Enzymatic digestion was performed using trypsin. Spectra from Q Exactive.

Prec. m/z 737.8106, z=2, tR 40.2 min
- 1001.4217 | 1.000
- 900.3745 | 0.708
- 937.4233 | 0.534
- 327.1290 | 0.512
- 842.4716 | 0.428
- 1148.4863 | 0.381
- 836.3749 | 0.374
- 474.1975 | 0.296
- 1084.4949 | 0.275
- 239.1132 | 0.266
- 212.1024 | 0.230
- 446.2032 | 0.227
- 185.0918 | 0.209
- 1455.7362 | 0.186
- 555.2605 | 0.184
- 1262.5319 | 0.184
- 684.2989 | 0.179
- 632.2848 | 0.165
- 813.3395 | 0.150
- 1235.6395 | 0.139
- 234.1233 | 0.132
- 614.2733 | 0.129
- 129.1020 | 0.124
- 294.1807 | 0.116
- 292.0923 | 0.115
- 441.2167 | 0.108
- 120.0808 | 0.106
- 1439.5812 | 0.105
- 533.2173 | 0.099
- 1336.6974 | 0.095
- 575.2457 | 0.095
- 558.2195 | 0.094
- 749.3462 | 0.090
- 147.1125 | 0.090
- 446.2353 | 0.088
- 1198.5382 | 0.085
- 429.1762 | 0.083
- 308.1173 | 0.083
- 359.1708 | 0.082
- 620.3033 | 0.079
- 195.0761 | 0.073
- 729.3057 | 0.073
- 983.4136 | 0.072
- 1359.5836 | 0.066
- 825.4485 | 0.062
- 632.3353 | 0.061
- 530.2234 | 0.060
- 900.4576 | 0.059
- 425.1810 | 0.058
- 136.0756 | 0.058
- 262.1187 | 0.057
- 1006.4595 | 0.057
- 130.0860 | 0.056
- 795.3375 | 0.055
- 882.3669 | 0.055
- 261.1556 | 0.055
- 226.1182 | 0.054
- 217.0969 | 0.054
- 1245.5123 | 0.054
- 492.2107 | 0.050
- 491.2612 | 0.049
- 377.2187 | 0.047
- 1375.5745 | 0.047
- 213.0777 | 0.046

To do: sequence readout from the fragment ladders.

Given a precursor m/z of 737.8106 and a charge of 2+, the neutral mass equals 1473.607 Da.

Starting from water plus a proton (19.018), the y series reads from the C-terminus:
y1 147.1125: +128.0947 = K
y2 294.1807: +147.0682 = F
y3 441.2167: +147.0360 = M(+15.99)
y4 555.2605: +114.0438 = N
y5 684.2989: +129.0384 = E
y6 813.3395: +129.0406 = E
y7 900.3745: +87.0350 = S
y8 1001.4217: +101.0472 = T
y9 1148.4863: +147.0646 = F
y10 1262.5319: +114.0456 = N
y11 1359.5836: +97.0517 = P
Last y ion to MH+: 115.03 = D

In the b series, reading runs from the N-terminus and begins at a proton (1.007):
b? 327.1290: +326.1217 = a gap consistent with Y + Y
b? 474.1975: +147.0685 = F
b? 575.2457: +101.0482 = T

The matched peptide is DPNFTSEENM[Oxidation]FK, calculated mass 1473.608 Da.

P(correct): 0.99
Peak identities: 120.0808 -> Imm-F | 129.1020 -> y1-H2O | 130.0860 -> y1-NH3 | 147.1125 -> y1 | 185.0918 -> a2 | 195.0761 -> b2-H2O | 212.1024 -> PN internal | 234.1233 -> NF-CO internal | 262.1187 -> NF internal | 294.1807 -> y2 | 327.1290 -> b3 | 359.1708 -> PNF internal | 377.2187 -> y3-CH4SO | 441.2167 -> y3 | 446.2032 -> a4 | 474.1975 -> b4 | 491.2612 -> y4-CH4SO | 492.2107 -> y8-H2O²⁺ | 555.2605 -> y4 | 558.2195 -> b5-NH3 | 575.2457 -> b5 | 620.3033 -> y5-CH4SO | 684.2989 -> y5 | 749.3462 -> y6-CH4SO | 795.3375 -> y6-H2O | 813.3395 -> y6 | 836.3749 -> y7-CH4SO | 882.3669 -> y7-H2O | 900.3745 -> y7 | 937.4233 -> y8-CH4SO | 983.4136 -> y8-H2O | 1001.4217 -> y8 | 1084.4949 -> y9-CH4SO | 1148.4863 -> y9 | 1198.5382 -> y10-CH4SO | 1245.5123 -> y10-NH3 | 1262.5319 -> y10 | 1359.5836 -> y11
Apparently also in the isolation window: HTMYVPLSVNANK (2+), giving 239.1132 -> b2 | 261.1556 -> y2 | 446.2353 -> y4 | 533.2173 -> b4 | 632.2848 -> b5 | 632.3353 -> y6 | 842.4716 -> y8 | 1235.6395 -> y11 | 1336.6974 -> y12